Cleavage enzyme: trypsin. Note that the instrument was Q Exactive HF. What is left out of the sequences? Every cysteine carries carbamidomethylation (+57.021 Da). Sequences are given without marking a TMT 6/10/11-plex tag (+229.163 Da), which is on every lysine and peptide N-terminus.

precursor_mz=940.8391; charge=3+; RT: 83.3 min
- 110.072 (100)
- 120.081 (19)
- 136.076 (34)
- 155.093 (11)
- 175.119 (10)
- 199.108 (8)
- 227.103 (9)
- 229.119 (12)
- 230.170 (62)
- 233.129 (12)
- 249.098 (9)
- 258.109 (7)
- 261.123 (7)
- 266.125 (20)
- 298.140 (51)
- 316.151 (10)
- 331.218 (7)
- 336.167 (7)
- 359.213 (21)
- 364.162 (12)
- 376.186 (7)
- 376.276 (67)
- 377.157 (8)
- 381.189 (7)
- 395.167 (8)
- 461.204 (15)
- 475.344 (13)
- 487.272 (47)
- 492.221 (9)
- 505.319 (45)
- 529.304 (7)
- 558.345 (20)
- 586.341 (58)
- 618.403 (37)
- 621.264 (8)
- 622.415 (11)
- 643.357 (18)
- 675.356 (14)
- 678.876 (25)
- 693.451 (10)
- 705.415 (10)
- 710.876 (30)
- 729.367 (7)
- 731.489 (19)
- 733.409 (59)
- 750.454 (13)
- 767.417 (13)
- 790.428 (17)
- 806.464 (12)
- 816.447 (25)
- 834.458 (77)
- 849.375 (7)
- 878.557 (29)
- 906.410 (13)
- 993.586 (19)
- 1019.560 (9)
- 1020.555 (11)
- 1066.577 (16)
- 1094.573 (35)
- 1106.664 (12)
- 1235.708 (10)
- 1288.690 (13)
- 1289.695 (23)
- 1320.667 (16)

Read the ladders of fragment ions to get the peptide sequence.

A precursor at m/z 940.8391 with charge 3+ means a neutral mass of 2819.495 Da.

y fragments, read from the C-terminus, starting with one water and one proton (19.018):
y1 376.276: +357.258 = K(+229.16)
y2 505.319: +129.043 = E
y3 618.403: +113.084 = L/I
y4 731.489: +113.086 = L/I
y5 878.557: +147.068 = F
y6 993.586: +115.029 = D
y7 1106.664: +113.078 = L/I
y8 1235.708: +129.044 = E
Final y -> MH+: 1584.79 = residues left unassigned

b-ion ladder, read starting at the N-terminus, from a single proton (1.007):
b1 359.213: +358.206 = E with the terminal +229.16
b2 487.272: +128.059 = Q
b3 586.341: +99.069 = V
b4 733.409: +147.068 = F
b5 834.458: +101.049 = T
b7 1094.573: +260.115 = a gap that may be L/I + M(+15.99), or P + Y (this step gives no order)
b9 1320.667: +226.094 = a gap that may be E + P (this step gives no order)

Between the cleavages of b 1320.667 and y 1235.708, by the precursor mass: 265.14 = a gap that may be H + Q (this step gives no order)

These singly charged ions give only part of the sequence: EQVFT{260.115}{226.094}{265.14}ELDFLLEK. Each L may be isoleucine.

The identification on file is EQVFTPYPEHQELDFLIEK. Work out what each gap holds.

260.115: PY, 260.116 by calculation
226.094: PE, 226.095 by calculation
265.14: HQ, 265.117 by calculation
The peptide's calculated mass is 2819.479 Da.

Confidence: secure
What each peak is: 110.07 -> imm. H; 120.08 -> imm. F; 136.08 -> imm. Y; 199.11 -> internal-TP; 227.10 -> internal-PE; 229.12 -> internal-LD; 230.17 -> whole tag; 233.13 -> internal-PY-CO; 258.11 -> internal-QE; 261.12 -> internal-PY; 266.13 -> internal-HQ; 331.22 -> a1; 359.21 -> b1; 364.16 -> internal-PEH; 376.19 -> internal-LDF; 376.28 -> y1; 377.16 -> internal-EHQ-H2O; 395.17 -> internal-EHQ; 487.27 -> b2; 492.22 -> internal-PEHQ; 505.32 -> y2; 558.35 -> a3; 586.34 -> b3; 618.40 -> y3; 621.26 -> internal-PEHQE; 705.42 -> a4; 729.37 -> b10^2; 731.49 -> y4; 733.41 -> b4; 806.46 -> a5; 816.45 -> b5-H2O; 834.46 -> b5; 878.56 -> y5; 993.59 -> y6; 1066.58 -> a7; 1094.57 -> b7; 1106.66 -> y7; 1235.71 -> y8; 1320.67 -> b9